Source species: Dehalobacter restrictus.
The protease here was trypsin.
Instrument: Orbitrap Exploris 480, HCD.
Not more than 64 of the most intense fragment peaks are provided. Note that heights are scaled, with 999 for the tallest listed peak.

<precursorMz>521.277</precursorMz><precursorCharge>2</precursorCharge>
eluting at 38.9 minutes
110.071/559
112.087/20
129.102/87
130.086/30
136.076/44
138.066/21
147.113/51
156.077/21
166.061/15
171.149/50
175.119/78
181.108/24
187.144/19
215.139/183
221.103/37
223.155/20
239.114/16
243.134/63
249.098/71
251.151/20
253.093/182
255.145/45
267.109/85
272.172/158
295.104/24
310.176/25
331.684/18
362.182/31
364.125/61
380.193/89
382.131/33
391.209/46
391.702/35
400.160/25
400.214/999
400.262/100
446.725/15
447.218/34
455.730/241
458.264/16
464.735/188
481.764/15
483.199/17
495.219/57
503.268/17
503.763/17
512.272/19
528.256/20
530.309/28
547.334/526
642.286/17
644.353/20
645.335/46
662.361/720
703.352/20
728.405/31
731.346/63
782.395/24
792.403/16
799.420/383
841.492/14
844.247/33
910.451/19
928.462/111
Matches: {"IEHDFKPR": "99%"}
Modifications: none | Molecular formula: C47H72N14O13 | Organism: Dehalobacter restrictus | Termini: one end was not made by the enzyme | Order not fixed by the main ion series: none
Labelled peaks:
m/z 110.071: immonium H
m/z 112.087: immonium R-NH3
m/z 175.119: y1
m/z 215.139: a2
m/z 239.114: EH-CO internal
m/z 243.134: b2
m/z 249.098: EH-H2O internal
m/z 253.093: HD internal
m/z 255.145: y2-NH3
m/z 267.109: EH internal
m/z 272.172: y2
m/z 331.684: y5++
m/z 362.182: b3-H2O
m/z 380.193: b3
m/z 391.209: y6-H2O++
m/z 391.702: y6-NH3++
m/z 400.160: HDF internal
m/z 400.214: y6++
m/z 400.262: y3
m/z 455.730: y7-H2O++
m/z 464.735: y7++
m/z 495.219: b4
m/z 512.272: p-H2O++
m/z 528.256: HDFK internal
m/z 530.309: y4-NH3
m/z 547.334: y4
m/z 642.286: b5
m/z 644.353: y5-H2O
m/z 645.335: y5-NH3
m/z 662.361: y5
m/z 782.395: y6-NH3
m/z 799.420: y6
m/z 910.451: y7-H2O
m/z 928.462: y7